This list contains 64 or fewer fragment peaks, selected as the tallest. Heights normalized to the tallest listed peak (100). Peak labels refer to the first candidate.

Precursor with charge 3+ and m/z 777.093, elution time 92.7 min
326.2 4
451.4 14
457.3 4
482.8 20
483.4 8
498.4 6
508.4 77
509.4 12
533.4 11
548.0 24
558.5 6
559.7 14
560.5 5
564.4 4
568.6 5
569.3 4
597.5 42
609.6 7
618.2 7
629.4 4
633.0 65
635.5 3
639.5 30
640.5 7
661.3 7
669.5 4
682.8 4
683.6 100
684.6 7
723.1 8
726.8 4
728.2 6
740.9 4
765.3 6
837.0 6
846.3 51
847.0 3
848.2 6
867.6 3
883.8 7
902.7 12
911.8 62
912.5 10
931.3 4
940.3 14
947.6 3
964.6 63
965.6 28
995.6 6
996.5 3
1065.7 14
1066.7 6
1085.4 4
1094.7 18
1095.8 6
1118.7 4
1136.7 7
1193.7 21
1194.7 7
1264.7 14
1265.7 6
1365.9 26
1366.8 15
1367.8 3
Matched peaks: 451.4 -> y1, 508.4 -> y2, 639.5 -> y3, 867.6 -> y5, 964.6 -> y6, 482.8 -> y6^2+, 1065.7 -> y7, 1136.7 -> y8, 533.4 -> b2, 995.6 -> b6, 1094.7 -> b7, 548.0 -> b7^2+, 1193.7 -> b8, 597.5 -> b8^2+, 1264.7 -> b9, 633.0 -> b9^2+, 1365.9 -> b10, 683.6 -> b10^2+, 846.3 -> b13^2+, 911.8 -> b14^2+, 940.3 -> b15^2+, 1118.7 -> y8-18, 723.1 -> b11-18^2+, 837.0 -> b13-18^2+, 902.7 -> b14-18^2+, 509.4 -> y2 13C, 640.5 -> y3 13C, 965.6 -> y6 13C, 996.5 -> b6 13C, 1066.7 -> y7 13C, 1095.8 -> b7 13C, 1194.7 -> b8 13C, 1265.7 -> b9 13C, 1366.8 -> b10 13C
Candidate sequences:
- [+304.2071]-LN[+0.9840]EFDAVVATPDLMGK[+304.2071] (confidence 70%)
- something unlisted (confidence 30%)

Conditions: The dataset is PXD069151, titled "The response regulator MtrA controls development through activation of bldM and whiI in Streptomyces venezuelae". Taxon: Streptomyces venezuelae. Conditions of this sample: strain: NRRL B-65442; material: mycelium from agar colonies; time: 5 days; mixed channels: wild type and mtrA deletion, each on MYM agar and R2YE agar; genome: NZ_CP018074.1. The proteins were cleaved with trypsin. Instrument: Orbitrap Eclipse; fragmentation: CID. Expect fragment mass errors of up to 0.5 m/z.